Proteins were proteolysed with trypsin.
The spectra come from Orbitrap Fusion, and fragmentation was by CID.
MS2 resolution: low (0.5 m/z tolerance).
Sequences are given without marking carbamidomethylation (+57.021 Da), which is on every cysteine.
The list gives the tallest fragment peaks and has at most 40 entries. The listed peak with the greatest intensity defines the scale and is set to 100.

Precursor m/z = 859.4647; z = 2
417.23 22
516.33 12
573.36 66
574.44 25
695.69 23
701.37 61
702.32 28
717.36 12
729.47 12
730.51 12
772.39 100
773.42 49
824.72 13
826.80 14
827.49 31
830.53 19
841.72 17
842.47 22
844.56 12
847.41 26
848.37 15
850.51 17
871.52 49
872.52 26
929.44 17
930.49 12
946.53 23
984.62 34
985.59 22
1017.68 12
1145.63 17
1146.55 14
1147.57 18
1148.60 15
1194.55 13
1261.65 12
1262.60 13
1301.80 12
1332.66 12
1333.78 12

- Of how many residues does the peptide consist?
  Its length is 17 residues.

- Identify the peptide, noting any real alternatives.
  AQSVANYLVAQGVNGAR, probability 99%

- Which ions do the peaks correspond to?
  417.23 y4+; 516.33 y5+; 573.36 y6+; 701.37 y7+; 702.32 y7+ 13C; 717.36 b7-NH3+; 772.39 y8+; 773.42 y8+ 13C; 847.41 b8+; 848.37 b8+ 13C; 850.51 parent-H2O++; 871.52 y9+; 872.52 y9+ 13C; 929.44 b9-NH3+; 930.49 b9-NH3+ 13C; 946.53 b9+; 984.62 y10+; 985.59 y10+ 13C; 1017.68 b10+; 1145.63 b11+; 1146.55 b11+ 13C; 1147.57 y11+; 1148.60 y11+ 13C; 1261.65 y12+; 1301.80 b13+; 1332.66 y13+; 1333.78 y13+ 13C

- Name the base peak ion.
  m/z 772.39, ion y8+, the last 8 residues (AQGVNGAR), charge 1+.